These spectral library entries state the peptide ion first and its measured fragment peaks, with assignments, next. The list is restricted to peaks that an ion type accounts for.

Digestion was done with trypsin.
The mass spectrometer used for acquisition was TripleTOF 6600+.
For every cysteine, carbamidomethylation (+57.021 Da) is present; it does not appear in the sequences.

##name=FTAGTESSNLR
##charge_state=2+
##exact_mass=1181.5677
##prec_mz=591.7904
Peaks
1035.499 10% (y10)
934.457 100% (y9)
916.455 10% (y9-H2O)
863.420 60% (y8)
806.398 19% (y7)
705.355 36% (y6)
576.311 27% (y5)
518.252 14% (y10++)
460.218 19% (b5-H2O)
458.720 10% (y9-H2O++)
432.217 5% (y8++)
302.144 22% (b3-H2O)
249.124 39% (b2)
231.111 31% (b2-H2O)
221.130 41% (a2)
END
Probability correct: 99%

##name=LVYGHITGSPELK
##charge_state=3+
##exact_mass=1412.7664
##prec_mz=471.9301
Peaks
1300.696 32% (y12)
1201.620 100% (y11)
1154.582 2% (b11)
844.475 18% (y8)
731.396 26% (y7)
519.783 9% (y10++)
358.149 13% (YGH internal)
213.158 31% (b2)
185.165 41% (a2)
136.077 15% (Imm-Y)
129.101 15% (y1-H2O)
110.073 9% (Imm-H)
END
Probability correct: 95%

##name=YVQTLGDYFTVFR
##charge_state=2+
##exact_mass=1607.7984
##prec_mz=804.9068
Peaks
1428.733 4% (y12-NH3)
1346.674 20% (y11)
1329.643 4% (y11-NH3)
1328.664 20% (y11-H2O)
1218.611 45% (y10)
1117.568 41% (y9)
1100.551 4% (y9-NH3)
1004.484 100% (y8)
947.463 12% (y7)
832.434 29% (y6)
795.896 12% (prec-H2O++)
605.339 14% (b5)
587.325 10% (b5-H2O)
522.305 4% (y4)
492.247 16% (b4)
474.240 6% (y7++)
421.253 4% (y3)
391.194 12% (b3)
263.136 18% (b2)
235.145 16% (a2)
175.117 4% (y1)
136.075 6% (Imm-Y)
END
Probability correct: 99%